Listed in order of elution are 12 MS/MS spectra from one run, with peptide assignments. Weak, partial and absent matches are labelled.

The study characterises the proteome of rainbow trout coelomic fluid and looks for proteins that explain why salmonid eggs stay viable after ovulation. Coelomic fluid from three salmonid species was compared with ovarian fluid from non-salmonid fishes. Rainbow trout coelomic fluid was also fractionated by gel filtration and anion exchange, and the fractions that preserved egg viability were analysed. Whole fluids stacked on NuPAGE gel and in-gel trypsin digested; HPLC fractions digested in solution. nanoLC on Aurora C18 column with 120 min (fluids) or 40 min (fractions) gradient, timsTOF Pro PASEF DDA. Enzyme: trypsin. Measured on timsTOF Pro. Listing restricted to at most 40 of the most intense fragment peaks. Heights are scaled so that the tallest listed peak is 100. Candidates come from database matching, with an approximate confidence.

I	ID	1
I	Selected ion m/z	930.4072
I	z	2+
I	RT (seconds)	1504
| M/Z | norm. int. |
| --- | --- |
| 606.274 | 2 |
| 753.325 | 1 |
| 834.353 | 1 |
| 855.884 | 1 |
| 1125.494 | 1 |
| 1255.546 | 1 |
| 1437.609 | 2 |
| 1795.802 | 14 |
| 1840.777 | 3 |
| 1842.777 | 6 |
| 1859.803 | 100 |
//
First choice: KM[Oxidation]C[Carbamidomethyl]AVETGMNNNAFEK (prob. 60%)
Interpreted peaks: 606.274 (b5), 1125.494 (y10), 1437.609 (b13), 1859.803 (precursor)

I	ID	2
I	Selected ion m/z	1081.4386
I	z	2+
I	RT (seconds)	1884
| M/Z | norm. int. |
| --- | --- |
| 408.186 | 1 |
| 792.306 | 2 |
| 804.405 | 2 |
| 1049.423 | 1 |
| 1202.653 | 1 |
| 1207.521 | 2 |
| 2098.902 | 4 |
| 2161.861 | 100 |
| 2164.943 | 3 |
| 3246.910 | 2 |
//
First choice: GIM[Oxidation]TEEDYPYTAHDDTC[Carbamidomethyl]K (prob. 60%)
Interpreted peaks: 408.186 (y3), 792.306 (b7), 1207.521 (y10), 2161.861 (precursor)

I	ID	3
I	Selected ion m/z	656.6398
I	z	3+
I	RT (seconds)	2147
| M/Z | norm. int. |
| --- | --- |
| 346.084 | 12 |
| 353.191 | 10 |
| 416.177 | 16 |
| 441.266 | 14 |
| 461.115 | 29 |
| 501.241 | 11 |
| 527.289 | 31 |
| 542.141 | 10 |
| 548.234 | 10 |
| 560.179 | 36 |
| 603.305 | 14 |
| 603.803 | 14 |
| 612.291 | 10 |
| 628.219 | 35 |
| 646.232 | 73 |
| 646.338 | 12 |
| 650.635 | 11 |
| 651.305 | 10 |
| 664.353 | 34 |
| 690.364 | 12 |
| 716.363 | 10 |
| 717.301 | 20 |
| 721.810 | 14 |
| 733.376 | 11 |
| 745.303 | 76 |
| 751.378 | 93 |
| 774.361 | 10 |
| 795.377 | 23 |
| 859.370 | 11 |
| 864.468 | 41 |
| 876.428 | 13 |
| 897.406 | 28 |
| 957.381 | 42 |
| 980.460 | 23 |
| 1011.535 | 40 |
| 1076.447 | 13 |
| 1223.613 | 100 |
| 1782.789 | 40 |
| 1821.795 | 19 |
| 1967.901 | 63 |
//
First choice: GKDDDDVPDFLSHSHGVK (prob. 99%)
Interpreted peaks: 416.177 (b4), 461.115 (DDDD internal), 527.289 (y5), 603.305 (y11-H2O 2+), 603.803 (y11-NH3 2+), 628.219 (b6-H2O), 646.232 (b6), 646.338 (y6-H2O), 650.635 (precursor-H2O 3+), 664.353 (y6), 717.301 (a7), 733.376 (y7-H2O), 745.303 (b7), 751.378 (y7), 864.468 (y8), 957.381 (b9), 1011.535 (y9), 1223.613 (y11), 1782.789 (y16), 1821.795 (b17), 1967.901 (precursor)

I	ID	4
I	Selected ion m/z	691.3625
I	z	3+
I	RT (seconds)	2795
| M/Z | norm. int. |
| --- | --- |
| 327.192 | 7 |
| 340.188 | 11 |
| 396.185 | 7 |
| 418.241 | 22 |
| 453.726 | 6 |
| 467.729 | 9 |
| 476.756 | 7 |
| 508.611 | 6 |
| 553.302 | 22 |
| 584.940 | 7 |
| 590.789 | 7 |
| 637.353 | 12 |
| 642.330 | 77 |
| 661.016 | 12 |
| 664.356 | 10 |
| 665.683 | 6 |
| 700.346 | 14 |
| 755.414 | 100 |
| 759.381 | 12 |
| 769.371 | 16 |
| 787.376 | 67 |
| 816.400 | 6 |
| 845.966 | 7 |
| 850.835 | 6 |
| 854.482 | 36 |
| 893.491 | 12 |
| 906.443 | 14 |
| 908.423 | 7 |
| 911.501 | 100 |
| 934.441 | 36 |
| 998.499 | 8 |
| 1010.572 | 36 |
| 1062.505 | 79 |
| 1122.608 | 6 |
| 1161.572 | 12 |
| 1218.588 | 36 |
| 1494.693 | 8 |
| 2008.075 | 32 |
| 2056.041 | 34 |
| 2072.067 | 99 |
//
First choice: RPLEGM[Oxidation]SFQVGVLSHSGVR (prob. 99%)
Interpreted peaks: 340.188 (PLE internal), 418.241 (y4), 467.729 (b8 2+), 553.302 (b5), 642.330 (y6), 700.346 (b6), 755.414 (y7), 759.381 (b14 2+), 769.371 (b7-H2O), 787.376 (b7), 854.482 (y8), 893.491 (y9-H2O), 906.443 (a8), 911.501 (y9), 934.441 (b8), 998.499 (b9-CH4SO), 1010.572 (y10), 1062.505 (b9), 1161.572 (b10), 1218.588 (b11), 2072.067 (precursor)

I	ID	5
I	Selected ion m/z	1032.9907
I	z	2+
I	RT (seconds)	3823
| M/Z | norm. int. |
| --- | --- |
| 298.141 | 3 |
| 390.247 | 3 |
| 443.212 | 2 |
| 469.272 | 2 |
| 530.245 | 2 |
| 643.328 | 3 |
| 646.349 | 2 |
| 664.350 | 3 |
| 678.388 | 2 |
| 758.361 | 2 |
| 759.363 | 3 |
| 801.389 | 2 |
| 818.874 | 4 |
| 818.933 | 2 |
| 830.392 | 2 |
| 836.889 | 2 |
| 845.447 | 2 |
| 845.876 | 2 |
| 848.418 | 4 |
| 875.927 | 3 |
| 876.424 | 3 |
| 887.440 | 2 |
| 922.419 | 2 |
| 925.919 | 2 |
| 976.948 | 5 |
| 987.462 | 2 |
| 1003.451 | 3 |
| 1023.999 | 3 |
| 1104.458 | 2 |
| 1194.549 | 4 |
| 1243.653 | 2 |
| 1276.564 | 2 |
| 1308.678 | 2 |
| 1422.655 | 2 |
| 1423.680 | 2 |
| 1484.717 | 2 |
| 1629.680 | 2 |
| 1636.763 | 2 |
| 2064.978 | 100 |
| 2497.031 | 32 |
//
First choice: ISDIDVDLYTEDHGVM[Oxidation]VK (prob. 90%)
Interpreted peaks: 298.141 (b3-H2O), 643.328 (b6), 758.361 (b7), 801.389 (y7), 818.874 (y14 2+), 836.889 (b15 2+), 1023.999 (precursor-H2O 2+), 1194.549 (y10), 1422.655 (y12), 1636.763 (y14), 2064.978 (precursor)

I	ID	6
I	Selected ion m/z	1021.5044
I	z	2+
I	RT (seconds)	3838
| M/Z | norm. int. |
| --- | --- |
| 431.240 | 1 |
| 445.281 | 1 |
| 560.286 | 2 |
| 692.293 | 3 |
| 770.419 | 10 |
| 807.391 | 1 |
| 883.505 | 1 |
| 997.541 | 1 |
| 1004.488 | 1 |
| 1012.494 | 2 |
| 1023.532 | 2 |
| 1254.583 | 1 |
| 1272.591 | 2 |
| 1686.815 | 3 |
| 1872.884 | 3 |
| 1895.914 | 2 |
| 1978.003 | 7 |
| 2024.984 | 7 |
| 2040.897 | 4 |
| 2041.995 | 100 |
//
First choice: GLGQGGALDM[Oxidation]ENIPLEFHK (prob. 90%)
Interpreted peaks: 431.240 (y3), 560.286 (y4), 770.419 (y6), 883.505 (y7), 997.541 (y8), 1012.494 (precursor-H2O 2+), 1254.583 (b13-H2O), 1272.591 (b13), 1686.815 (y15), 1895.914 (b18), 2041.995 (precursor)

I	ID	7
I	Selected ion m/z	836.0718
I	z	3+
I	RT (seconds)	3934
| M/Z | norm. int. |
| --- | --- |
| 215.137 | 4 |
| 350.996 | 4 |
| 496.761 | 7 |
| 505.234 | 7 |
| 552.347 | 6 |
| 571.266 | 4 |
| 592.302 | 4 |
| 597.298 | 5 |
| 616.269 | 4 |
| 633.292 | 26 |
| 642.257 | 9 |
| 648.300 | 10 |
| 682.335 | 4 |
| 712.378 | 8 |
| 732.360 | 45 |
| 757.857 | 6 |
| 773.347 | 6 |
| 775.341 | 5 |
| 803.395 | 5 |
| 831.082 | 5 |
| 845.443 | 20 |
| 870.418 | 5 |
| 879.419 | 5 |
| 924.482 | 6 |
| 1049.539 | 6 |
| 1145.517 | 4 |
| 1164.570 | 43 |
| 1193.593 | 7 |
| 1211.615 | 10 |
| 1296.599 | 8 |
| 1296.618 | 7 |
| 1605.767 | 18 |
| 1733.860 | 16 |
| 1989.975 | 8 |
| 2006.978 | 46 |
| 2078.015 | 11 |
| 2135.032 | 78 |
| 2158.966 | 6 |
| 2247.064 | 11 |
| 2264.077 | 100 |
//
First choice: EIEGAC[Carbamidomethyl]IKPNVMNGFIVQSNER with an M+1 precursor (prob. 55%) / EIEGAC[Carbamidomethyl]IEPNVMNGFIVQSNER (prob. 30%)
Interpreted peaks for the leading candidate: 215.137 (a2), 496.761 (y8 2+), 505.234 (y4), 597.298 (b11-H2O 2+), 616.269 (y5-NH3), 633.292 (y5), 642.257 (b6-H2O), 732.360 (y6), 773.347 (b7), 845.443 (y7), 1049.539 (y9), 1193.593 (b11-H2O), 1211.615 (b11)

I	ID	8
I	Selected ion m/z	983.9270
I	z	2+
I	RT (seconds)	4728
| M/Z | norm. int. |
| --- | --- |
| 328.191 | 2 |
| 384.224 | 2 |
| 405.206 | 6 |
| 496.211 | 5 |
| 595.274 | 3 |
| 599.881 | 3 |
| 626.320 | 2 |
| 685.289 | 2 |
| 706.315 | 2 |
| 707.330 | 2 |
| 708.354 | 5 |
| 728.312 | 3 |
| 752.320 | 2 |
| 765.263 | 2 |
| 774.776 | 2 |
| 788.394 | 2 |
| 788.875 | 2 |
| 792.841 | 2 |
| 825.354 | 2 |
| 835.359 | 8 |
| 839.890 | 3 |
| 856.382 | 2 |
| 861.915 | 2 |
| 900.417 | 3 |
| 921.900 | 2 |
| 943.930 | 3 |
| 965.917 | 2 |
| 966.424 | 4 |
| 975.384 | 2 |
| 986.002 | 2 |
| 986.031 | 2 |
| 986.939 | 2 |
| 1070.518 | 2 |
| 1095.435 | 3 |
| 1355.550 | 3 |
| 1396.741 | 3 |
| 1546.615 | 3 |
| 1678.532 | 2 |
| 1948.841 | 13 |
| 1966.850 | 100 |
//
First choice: QGPTEVLM[Oxidation]EMEDWSGNK (prob. 90%)
Interpreted peaks: 405.206 (y4), 595.274 (b6-NH3), 706.315 (y6), 708.354 (b7-NH3), 835.359 (y7), 1095.435 (y9), 1355.550 (y11), 1966.850 (precursor)

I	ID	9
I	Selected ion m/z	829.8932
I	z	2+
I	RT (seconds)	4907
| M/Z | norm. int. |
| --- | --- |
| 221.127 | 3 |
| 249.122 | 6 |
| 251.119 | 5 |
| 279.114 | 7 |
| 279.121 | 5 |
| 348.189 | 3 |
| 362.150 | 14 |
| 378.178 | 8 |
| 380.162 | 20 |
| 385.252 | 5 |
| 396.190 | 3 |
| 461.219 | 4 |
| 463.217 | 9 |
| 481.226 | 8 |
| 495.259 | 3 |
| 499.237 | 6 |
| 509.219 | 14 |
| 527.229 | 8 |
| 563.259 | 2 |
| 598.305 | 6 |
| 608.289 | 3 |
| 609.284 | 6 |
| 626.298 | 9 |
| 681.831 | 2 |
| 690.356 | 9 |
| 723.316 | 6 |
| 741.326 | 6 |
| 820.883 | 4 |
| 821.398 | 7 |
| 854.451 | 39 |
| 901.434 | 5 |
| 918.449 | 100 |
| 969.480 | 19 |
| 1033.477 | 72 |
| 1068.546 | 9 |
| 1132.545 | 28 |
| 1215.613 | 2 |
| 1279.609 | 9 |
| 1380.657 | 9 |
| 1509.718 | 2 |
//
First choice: MFTFVDPMSM[Oxidation]APLR (prob. 98%)
Interpreted peaks: 221.127 (FT-CO internal), 249.122 (FT internal), 251.119 (a2), 279.114 (b2), 348.189 (TFV internal), 362.150 (b3-H2O), 378.178 (FTF-H2O internal), 380.162 (b3), 385.252 (y3), 396.190 (FTF internal), 463.217 (TFVD internal), 495.259 (FTFV internal), 499.237 (a4), 509.219 (b4-H2O), 527.229 (b4), 598.305 (a5), 608.289 (b5-H2O), 626.298 (b5), 681.831 (y12-H2O 2+), 690.356 (y6), 723.316 (b6-H2O), 741.326 (b6), 820.883 (precursor-H2O 2+), 821.398 (y7), 854.451 (y8-CH4SO), 918.449 (y8), 969.480 (y9-CH4SO), 1033.477 (y9), 1068.546 (y10-CH4SO), 1132.545 (y10), 1215.613 (y11-CH4SO), 1279.609 (y11), 1380.657 (y12), 1509.718 (y13-H2O)

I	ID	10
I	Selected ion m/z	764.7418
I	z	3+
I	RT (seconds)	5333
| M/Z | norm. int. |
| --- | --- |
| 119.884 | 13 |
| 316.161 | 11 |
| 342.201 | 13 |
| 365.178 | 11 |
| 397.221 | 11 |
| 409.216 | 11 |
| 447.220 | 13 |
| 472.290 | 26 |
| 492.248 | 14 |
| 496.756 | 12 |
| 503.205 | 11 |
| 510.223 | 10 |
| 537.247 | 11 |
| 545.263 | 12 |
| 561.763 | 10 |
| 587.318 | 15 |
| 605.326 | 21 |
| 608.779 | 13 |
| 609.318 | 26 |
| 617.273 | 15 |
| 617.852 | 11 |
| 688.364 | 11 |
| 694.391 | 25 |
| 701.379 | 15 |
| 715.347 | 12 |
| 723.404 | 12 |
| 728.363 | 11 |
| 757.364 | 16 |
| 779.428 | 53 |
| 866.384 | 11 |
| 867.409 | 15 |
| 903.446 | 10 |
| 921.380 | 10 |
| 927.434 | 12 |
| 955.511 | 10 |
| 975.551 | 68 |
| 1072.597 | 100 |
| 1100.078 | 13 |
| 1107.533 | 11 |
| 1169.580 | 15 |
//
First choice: IQYSITGTGADLPPVGLFTVDK (prob. 45%) / IQYSITGTGADLPPVGIFTVDK (prob. 45%)
Interpreted peaks for the leading candidate: 492.248 (b4), 587.318 (b5-H2O), 605.326 (b5), 609.318 (y5), 688.364 (b6-H2O), 779.428 (y7), 903.446 (b9-H2O), 975.551 (y9), 1072.597 (y10), 1107.533 (b11)

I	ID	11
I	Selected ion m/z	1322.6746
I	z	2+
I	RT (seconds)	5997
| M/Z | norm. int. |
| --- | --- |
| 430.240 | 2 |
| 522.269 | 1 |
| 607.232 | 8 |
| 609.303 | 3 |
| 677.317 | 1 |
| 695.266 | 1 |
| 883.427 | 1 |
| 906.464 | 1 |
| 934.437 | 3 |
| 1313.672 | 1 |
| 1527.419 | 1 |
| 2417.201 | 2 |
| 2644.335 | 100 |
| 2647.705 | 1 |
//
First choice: NIFFSPLSISTAFATLSM[Oxidation]AAQGPTR (prob. 90%)
Interpreted peaks: 430.240 (y4), 522.269 (b4), 609.303 (b5), 906.464 (b8), 934.437 (y9), 1313.672 (precursor-H2O 2+), 2417.201 (y23), 2644.335 (precursor)

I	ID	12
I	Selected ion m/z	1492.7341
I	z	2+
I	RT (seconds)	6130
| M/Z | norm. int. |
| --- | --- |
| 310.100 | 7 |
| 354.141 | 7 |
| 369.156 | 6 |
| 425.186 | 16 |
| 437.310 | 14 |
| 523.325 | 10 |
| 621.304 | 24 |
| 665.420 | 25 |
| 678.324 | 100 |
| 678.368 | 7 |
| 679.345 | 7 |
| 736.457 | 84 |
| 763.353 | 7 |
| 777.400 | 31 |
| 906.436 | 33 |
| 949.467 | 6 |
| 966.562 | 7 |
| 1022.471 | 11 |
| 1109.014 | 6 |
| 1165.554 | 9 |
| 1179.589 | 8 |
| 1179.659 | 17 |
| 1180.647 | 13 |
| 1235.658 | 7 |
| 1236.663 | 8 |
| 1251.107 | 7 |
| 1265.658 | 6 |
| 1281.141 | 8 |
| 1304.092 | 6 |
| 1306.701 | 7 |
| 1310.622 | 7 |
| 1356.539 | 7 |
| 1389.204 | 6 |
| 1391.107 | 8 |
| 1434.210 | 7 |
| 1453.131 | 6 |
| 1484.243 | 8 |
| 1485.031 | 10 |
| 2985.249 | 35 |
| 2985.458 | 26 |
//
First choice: LPIIDIAPMDVGAPDQEFGVEVGPVC[Carbamidomethyl]FV (prob. 90%)
Interpreted peaks: 425.186 (y3), 437.310 (b4), 621.304 (y5), 665.420 (b6), 678.324 (y6), 736.457 (b7), 777.400 (y7), 906.436 (y8), 1235.658 (b12), 1236.663 (b12 M+1), 1306.701 (b13)